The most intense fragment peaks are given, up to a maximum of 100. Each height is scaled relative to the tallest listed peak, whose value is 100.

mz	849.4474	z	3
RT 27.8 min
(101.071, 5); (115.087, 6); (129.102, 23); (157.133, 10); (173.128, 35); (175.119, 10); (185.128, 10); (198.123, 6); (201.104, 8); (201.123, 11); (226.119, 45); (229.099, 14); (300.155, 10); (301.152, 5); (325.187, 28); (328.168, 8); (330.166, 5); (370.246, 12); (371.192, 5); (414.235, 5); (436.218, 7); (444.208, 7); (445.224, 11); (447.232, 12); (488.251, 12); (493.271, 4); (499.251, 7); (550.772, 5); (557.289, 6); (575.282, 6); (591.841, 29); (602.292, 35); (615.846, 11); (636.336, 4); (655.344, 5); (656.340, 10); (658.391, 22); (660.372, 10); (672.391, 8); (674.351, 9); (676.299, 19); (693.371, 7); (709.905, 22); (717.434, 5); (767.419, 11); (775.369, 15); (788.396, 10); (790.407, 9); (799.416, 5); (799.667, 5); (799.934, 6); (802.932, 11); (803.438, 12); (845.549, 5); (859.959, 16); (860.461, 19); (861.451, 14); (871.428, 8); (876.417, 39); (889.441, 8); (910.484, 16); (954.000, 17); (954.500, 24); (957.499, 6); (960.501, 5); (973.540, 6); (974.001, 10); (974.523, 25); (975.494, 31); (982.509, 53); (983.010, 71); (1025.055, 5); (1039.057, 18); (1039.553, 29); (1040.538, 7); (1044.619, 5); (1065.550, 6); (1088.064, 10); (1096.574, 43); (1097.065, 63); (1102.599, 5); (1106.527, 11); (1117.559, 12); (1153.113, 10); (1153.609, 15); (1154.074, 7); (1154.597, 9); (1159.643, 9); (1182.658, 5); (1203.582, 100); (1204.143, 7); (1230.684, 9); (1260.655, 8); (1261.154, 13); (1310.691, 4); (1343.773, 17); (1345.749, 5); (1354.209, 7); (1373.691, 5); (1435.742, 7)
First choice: IADAQKYALKAGIPMVTVNDSGGAR (probable, 90%)
Monoisotopic mass: 2545.3323 Da; Error: -4.7 ppm; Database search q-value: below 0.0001; Measured neutral mass: 2545.320 Da; Residues the ladder does not order: I1-A2, K10-A11, N19-D20, S21-A24
Matched peaks: 175.119 y1, 447.232 y5, 676.299 y7, 775.369 y8, 876.417 y9, 975.494 y10, 488.251 y10²⁺, 1106.527 y11, 1203.582 y12, 602.292 y12²⁺, 1373.691 y14, 960.501 y19²⁺, 185.128 b2, 300.155 b3, 371.192 b4, 499.251 b5, 790.407 b7, 861.451 b8, 974.523 b9, 1230.684 b12, 615.846 b12²⁺, 1343.773 b13, 672.391 b13²⁺, 957.499 b9-NH3, 157.133 a2, 328.168 internal PMV, 370.246 internal LKAG, 414.235 internal VTVN, 101.071 immonium Q

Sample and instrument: Derived from Akkermansia muciniphila ATCC BAA-835. Experimental condition: strain: MucT (ATCC BAA-835); material: cells; medium: basal medium; treatment: vehicle control; time: 21 h. The sample was digested using trypsin. Fragmentation was carried out by HCD, with Orbitrap Exploris 480 as the instrument.